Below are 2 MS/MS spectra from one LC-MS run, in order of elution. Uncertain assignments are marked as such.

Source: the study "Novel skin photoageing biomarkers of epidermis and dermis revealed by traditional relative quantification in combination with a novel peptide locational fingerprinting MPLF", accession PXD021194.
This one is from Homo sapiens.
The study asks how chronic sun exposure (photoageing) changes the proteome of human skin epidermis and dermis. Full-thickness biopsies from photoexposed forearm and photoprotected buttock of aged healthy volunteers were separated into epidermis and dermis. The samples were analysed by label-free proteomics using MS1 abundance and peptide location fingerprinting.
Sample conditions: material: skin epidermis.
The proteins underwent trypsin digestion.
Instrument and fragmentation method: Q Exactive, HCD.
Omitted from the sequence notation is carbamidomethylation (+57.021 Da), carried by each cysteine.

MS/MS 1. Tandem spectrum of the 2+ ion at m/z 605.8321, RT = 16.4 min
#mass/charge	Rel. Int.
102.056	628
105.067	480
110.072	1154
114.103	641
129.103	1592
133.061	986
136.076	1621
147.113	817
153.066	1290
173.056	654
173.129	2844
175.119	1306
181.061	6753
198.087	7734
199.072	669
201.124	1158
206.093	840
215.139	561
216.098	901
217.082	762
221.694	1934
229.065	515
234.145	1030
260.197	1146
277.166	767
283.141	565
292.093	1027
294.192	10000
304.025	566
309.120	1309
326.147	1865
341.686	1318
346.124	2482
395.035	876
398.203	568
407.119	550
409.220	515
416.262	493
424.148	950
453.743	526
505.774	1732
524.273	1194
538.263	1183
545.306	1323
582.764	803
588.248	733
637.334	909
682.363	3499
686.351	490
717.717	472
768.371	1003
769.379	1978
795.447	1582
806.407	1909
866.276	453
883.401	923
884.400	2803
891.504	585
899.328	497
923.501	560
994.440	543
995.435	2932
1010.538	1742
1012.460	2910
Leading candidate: SLSQIHEAAVR - 95%
Precursor mass error: +2.5 ppm
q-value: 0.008
Source protein: Myoferlin (MYOF, Q9NZM1)
Peaks accounted for:
y1+: 175.12
y4+: 416.26
y5+: 545.31
y6+: 682.36
y6++: 341.69
y7+: 795.45
y8+: 923.50
y9+: 1010.54
y9++: 505.77
b2+: 201.12
b7++: 398.20
y8-NH3++: 453.74
a2+: 173.13
imm E: 102.06
imm H: 110.07

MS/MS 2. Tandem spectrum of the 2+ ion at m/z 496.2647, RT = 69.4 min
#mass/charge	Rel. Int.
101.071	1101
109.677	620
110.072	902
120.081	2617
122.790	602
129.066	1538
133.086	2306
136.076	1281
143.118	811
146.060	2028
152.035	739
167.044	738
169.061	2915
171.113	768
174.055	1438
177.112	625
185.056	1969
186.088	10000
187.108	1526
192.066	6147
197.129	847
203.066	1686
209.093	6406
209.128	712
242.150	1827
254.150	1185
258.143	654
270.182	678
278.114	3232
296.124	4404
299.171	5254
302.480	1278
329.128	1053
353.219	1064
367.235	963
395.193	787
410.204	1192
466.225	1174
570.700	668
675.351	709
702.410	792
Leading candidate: no peptide assigned